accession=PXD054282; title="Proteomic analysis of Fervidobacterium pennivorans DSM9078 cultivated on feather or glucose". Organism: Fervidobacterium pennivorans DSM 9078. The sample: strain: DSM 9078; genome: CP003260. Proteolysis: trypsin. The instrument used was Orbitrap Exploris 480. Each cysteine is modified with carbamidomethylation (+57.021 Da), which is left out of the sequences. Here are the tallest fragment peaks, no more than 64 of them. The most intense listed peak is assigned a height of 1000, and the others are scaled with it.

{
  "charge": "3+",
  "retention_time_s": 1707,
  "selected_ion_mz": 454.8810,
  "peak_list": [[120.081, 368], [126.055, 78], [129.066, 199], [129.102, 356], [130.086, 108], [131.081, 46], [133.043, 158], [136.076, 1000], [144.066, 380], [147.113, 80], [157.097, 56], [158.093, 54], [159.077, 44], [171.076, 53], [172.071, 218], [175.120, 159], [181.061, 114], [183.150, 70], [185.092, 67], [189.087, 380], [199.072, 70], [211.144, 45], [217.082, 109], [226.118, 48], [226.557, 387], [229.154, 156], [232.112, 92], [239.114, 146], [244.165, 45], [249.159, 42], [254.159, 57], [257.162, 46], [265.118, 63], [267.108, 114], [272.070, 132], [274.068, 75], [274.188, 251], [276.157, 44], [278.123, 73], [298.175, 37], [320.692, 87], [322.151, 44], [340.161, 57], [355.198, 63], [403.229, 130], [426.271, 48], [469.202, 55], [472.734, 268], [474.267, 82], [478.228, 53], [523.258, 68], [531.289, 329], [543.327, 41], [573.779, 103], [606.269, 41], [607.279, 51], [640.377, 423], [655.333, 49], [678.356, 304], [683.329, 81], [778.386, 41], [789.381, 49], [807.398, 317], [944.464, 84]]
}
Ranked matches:
1) DTTTHEFGAEVR	99%
Modified residues: none; Chemical formula: C57H87N17O22; Monoisotopic mass: 1361.6212 Da; Precursor error: +0.0 ppm; Intensity explained: 37%; Protein: Uncharacterized protein (Ferpe_1924, H9UEN0); Neutral mass: 1361.621 Da; Order not fixed by the main ion series: D1-T2
Marked peaks: Imm-F = 120.081, y1-17 = 158.093, y1 = 175.120, a2 = 189.087, b2-18 = 199.072, b2 = 217.082, y2-17 = 257.162, y2 = 274.188, int. TTH-18 = 322.151, int. TTH = 340.161, y3 = 403.229, int. TTHE = 469.202, y8(2+) = 472.734, y4 = 474.267, y9(2+) = 523.258, y5 = 531.289, y10(2+) = 573.779, y6 = 678.356, y7-18 = 789.381, y7 = 807.398, y8 = 944.464